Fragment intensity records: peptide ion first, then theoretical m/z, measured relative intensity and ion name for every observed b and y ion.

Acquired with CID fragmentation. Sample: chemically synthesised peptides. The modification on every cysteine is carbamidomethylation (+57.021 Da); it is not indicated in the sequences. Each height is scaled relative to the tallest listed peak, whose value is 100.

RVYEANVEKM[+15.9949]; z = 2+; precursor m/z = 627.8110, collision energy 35
256.177 1 b2, 294.148 15 y2, 310.164 1 b5²⁺, 354.173 1 y6²⁺, 367.185 1 b6²⁺
416.719 3 b7²⁺, 419.240 3 b3, 423.191 8 y3, 481.241 1 b8²⁺, 522.259 3 y4
545.288 2 b9²⁺, 548.283 15 b4, 619.320 17 b5, 636.302 2 y5, 707.339 7 y6
733.363 20 b6, 832.431 44 b7, 836.382 1 y7, 961.474 100 b8, 999.445 1 y8
1089.569 28 b9, 1098.514 1 y9

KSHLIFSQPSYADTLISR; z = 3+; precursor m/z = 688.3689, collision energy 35
216.134 3 b2, 262.151 6 y2, 290.184 1 b5²⁺, 295.187 3 y5²⁺, 353.193 3 b3
375.235 14 y3, 388.219 2 y7²⁺, 407.235 4 b7²⁺, 466.277 8 b4, 469.751 5 y8²⁺
471.264 45 b8²⁺, 488.319 15 y4, 513.267 7 y9²⁺, 519.790 8 b9²⁺, 561.793 100 y10²⁺
563.306 36 b10²⁺, 579.361 33 b5, 589.367 28 y5, 625.822 17 y11²⁺, 644.838 58 b11²⁺
669.338 24 y12²⁺, 680.356 68 b12²⁺, 704.394 35 y6, 726.430 16 b6, 737.870 22 b13²⁺
742.873 21 y13²⁺, 775.431 56 y7, 788.394 30 b14²⁺, 799.415 10 y14²⁺, 813.462 15 b7
844.936 24 b15²⁺, 901.478 21 b16²⁺, 924.486 15 y16²⁺, 938.494 36 y8, 941.520 71 b8
944.994 14 b17²⁺, 1025.526 11 y9, 1038.573 2 b9, 1122.579 42 y10, 1125.605 3 b10
1288.668 1 b11, 1337.670 1 y12, 1359.706 1 b12

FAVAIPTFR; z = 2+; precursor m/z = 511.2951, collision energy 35
175.119 2 y1, 219.113 14 b2, 260.648 1 y4²⁺, 317.190 1 y5²⁺, 318.181 14 b3
322.187 1 y2, 352.708 1 y6²⁺, 389.218 18 b4, 402.242 10 y7²⁺, 423.235 1 y3
502.302 75 b5, 520.288 100 y4, 599.355 1 b6, 633.372 22 y5, 700.403 1 b7
704.409 29 y6, 803.477 16 y7, 847.471 1 b8, 874.515 1 y8

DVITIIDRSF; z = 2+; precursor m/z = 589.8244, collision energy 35
166.086 1 y1, 215.103 13 b2, 253.118 16 y2, 319.169 1 y5²⁺, 328.187 14 b3
375.711 1 y6²⁺, 409.219 9 y3, 426.235 1 y7²⁺, 429.234 16 b4, 463.769 6 b8²⁺
482.777 22 y8²⁺, 507.285 15 b9²⁺, 524.246 100 y4, 532.311 1 y9²⁺, 542.318 24 b5
637.330 99 y5, 655.403 18 b6, 750.414 24 y6, 770.429 4 b7, 851.462 45 y7
926.531 32 b8, 964.546 12 y8, 1013.563 31 b9

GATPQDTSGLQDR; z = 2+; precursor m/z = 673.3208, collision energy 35
230.114 1 b3, 290.146 1 y2, 327.166 1 b4, 418.204 4 y3, 455.225 1 b5
510.241 1 y9²⁺, 531.289 1 y4, 558.768 100 y10²⁺, 570.252 2 b6, 588.310 6 y5
609.291 19 y11²⁺, 644.810 1 y12²⁺, 758.332 2 b8, 776.390 6 y7, 815.353 1 b9
891.417 5 y8, 928.437 2 b10, 1019.475 1 y9, 1056.496 2 b11, 1116.528 8 y10
1171.523 1 b12, 1217.576 1 y11

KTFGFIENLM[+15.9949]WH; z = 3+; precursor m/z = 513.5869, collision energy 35
156.077 4 y1, 189.113 1 b3²⁺, 230.150 3 b2, 245.099 2 y3²⁺, 291.158 1 b5²⁺
301.641 12 y4²⁺, 342.156 35 y2, 347.700 19 b6²⁺, 358.663 25 y5²⁺, 377.218 5 b3
412.221 41 b7²⁺, 423.184 29 y6²⁺, 434.240 6 b4, 469.243 29 b8²⁺, 479.726 27 y7²⁺
489.191 78 y3, 525.785 18 b9²⁺, 553.260 3 y8²⁺, 581.308 100 b5, 599.302 21 b10²⁺
602.276 27 y4, 655.305 10 y10²⁺, 692.342 6 b11²⁺, 694.392 51 b6, 705.829 9 y11²⁺
716.318 61 y5, 823.435 19 b7, 845.361 21 y6, 937.478 10 b8, 958.445 1 y7
1050.562 1 b9, 1162.535 1 y9, 1197.597 1 b10

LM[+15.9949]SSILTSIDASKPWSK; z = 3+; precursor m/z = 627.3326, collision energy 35
234.145 1 y2, 259.142 1 y4²⁺, 261.127 4 b2, 323.190 1 y5²⁺, 348.159 1 b3
402.224 1 y7²⁺, 420.224 1 y3, 435.191 1 b4, 459.738 1 y8²⁺, 516.280 1 y9²⁺
517.277 4 y4, 548.275 1 b5, 559.796 2 y10²⁺, 610.320 10 y11²⁺, 645.372 1 y5
661.359 1 b6, 666.862 11 y12²⁺, 682.361 1 b13²⁺, 723.404 7 y13²⁺, 732.404 2 y6
762.407 1 b7, 766.920 12 y14²⁺, 803.441 2 y7, 810.436 100 y15²⁺, 849.439 1 b8
867.443 1 b16²⁺, 883.953 12 y16²⁺, 918.468 4 y8, 962.523 1 b9, 1031.552 1 y9
1077.550 1 b10, 1118.584 1 y10, 1148.587 1 b11, 1219.632 1 y11, 1235.619 1 b12
1332.716 1 y12, 1363.714 1 b13, 1445.800 1 y13

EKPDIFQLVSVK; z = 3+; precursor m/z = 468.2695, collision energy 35
147.113 3 y1, 167.110 1 y3²⁺, 178.102 1 b3²⁺, 216.644 4 y4²⁺, 246.181 5 y2
258.145 2 b2, 273.186 12 y5²⁺, 292.158 1 b5²⁺, 333.213 46 y3, 337.216 27 y6²⁺
355.198 2 b3, 365.692 10 b6²⁺, 410.750 31 y7²⁺, 429.721 21 b7²⁺, 432.282 81 y4
486.263 8 b8²⁺, 524.805 1 y9²⁺, 535.798 10 b9²⁺, 545.366 100 y5, 573.332 16 y10²⁺
579.314 4 b10²⁺, 583.309 8 b5, 628.848 4 b11²⁺, 637.379 1 y11²⁺, 673.424 67 y6
730.377 7 b6, 820.493 3 y7, 858.436 3 b7, 933.577 1 y8, 971.520 1 b8

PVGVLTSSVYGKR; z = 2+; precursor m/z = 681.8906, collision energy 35
197.128 4 b2, 254.150 18 b3, 303.214 2 y2, 353.218 41 b4, 355.203 1 y6²⁺
360.235 10 y3, 398.719 1 y7²⁺, 449.243 3 y8²⁺, 466.302 20 b5, 505.785 10 y9²⁺
523.299 20 y4, 555.319 4 y10²⁺, 567.350 11 b6, 583.830 77 y11²⁺, 622.367 13 y5
633.364 15 y12²⁺, 654.382 9 b7, 709.399 21 y6, 741.414 2 b8, 796.431 50 y7
840.483 2 b9, 897.479 100 y8, 1003.546 3 b10, 1010.563 100 y9, 1060.567 1 b11
1109.631 7 y10, 1166.653 36 y11, 1188.662 7 b12, 1265.721 3 y12

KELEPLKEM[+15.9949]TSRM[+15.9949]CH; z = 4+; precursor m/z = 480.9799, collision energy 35
156.077 11 y1, 186.118 1 b3²⁺, 207.086 1 y4³⁺, 236.097 1 y5³⁺, 250.639 1 b4²⁺
258.145 5 b2, 269.779 1 y6³⁺, 280.173 1 b7³⁺, 299.166 1 b5²⁺, 310.126 1 y4²⁺
316.107 2 y2, 323.187 1 b8³⁺, 353.642 3 y5²⁺, 371.229 3 b3, 372.199 4 b9³⁺
404.504 14 y9³⁺, 405.881 1 b10³⁺, 419.755 3 b7²⁺, 442.198 8 y10³⁺, 463.143 7 y3
474.549 90 y11³⁺, 484.277 3 b8²⁺, 500.271 15 b4, 517.564 4 y12³⁺, 535.937 4 b13³⁺
542.204 34 y8²⁺, 555.258 38 y13³⁺, 557.794 2 b9²⁺, 589.281 27 b14³⁺, 597.324 15 b5
598.272 100 y14³⁺, 606.252 44 y9²⁺, 608.318 4 b10²⁺, 619.244 1 y4, 651.834 2 b11²⁺
662.794 7 y10²⁺, 706.276 1 y5, 710.408 8 b6, 711.320 46 y11²⁺, 775.842 7 y12²⁺
803.402 1 b13²⁺, 807.324 1 y6, 832.384 1 y13²⁺, 838.503 1 b7, 883.418 1 b14²⁺
896.905 1 y14²⁺, 954.359 1 y7, 1083.402 1 y8

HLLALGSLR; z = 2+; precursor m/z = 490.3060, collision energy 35
175.119 1 y1, 216.632 1 y4²⁺, 218.139 1 b4²⁺, 251.150 51 b2, 274.681 1 b5²⁺
288.203 1 y2, 364.234 7 b3, 365.235 1 y7²⁺, 375.235 2 y3, 403.250 1 b8²⁺
421.777 1 y8²⁺, 432.257 12 y4, 435.271 7 b4, 545.341 11 y5, 548.355 7 b5
605.377 1 b6, 616.378 32 y6, 692.409 1 b7, 729.462 100 y7, 805.493 1 b8
842.546 18 y8

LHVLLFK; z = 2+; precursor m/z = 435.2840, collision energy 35
147.113 3 y1, 232.155 1 b4²⁺, 251.150 57 b2, 260.678 1 y4²⁺, 294.181 7 y2
310.213 1 y5²⁺, 350.219 16 b3, 378.742 100 y6²⁺, 407.265 5 y3, 463.303 4 b4
520.349 21 y4, 576.387 8 b5, 619.418 87 y5, 723.455 11 b6, 756.477 5 y6

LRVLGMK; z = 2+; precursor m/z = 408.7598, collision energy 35
147.113 19 y1, 224.633 1 y4²⁺, 270.187 6 b5²⁺, 270.192 6 b2, 274.167 1 y5²⁺
278.153 5 y2, 335.175 13 y3, 352.218 5 y6²⁺, 369.261 4 b3, 448.259 4 y4
482.345 17 b4, 539.366 30 b5, 547.327 10 y5, 670.407 100 b6, 703.428 1 y6